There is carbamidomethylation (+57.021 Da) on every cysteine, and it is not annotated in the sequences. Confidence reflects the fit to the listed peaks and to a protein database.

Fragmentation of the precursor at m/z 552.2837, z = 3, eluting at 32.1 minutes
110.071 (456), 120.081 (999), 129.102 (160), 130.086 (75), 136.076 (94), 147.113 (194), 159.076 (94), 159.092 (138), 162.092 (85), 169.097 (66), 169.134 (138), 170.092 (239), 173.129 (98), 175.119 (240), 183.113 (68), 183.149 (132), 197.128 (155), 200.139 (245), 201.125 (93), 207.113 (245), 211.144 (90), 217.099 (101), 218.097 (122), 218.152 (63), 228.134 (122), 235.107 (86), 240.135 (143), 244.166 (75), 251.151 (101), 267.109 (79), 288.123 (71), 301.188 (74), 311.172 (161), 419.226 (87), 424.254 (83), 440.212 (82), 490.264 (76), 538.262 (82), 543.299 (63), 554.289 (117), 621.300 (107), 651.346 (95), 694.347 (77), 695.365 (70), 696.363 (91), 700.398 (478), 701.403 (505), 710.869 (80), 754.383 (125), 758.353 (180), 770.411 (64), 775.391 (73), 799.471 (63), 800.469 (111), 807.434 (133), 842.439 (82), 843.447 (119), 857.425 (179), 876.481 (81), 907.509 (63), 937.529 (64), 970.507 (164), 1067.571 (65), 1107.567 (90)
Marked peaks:
y1 +K: 147.11
y2 +A: 218.15
y4 +NS: 419.23
y5 +W[Oxidation]: 621.30
y6 +H: 758.35
y7 +V: 857.43
y8 +L: 970.51
y9 +H: 1107.57
y9 2+: 554.29
y12 2+ +AEL: 710.87
y13 2+ +S: 754.38
b2 +FS: 235.11
y1-H2O: 129.10
y1-NH3: 130.09
y2-H2O: 200.14
y2-NH3: 201.13
b2-H2O: 217.10
a2: 207.11
imm H: 110.07
imm F: 120.08
imm W: 159.09
Matches:
* FSAELHLVHW[Oxidation]NSAK (0.90)
Monoisotopic mass: 1653.8263 Da | Error: +1.8 ppm | Intensity explained: 44% | Bond coverage: 10 of 13 | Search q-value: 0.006 | Neutral mass: 1653.829 Da | Residues the ladder does not order: A3-L5, N11-S12

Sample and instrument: The sample was obtained from Bos taurus. The sample: strain: Holstein; material: rumen epithelium. enzyme=trypsin. Recorded with HCD fragmentation (instrument: Q Exactive HF).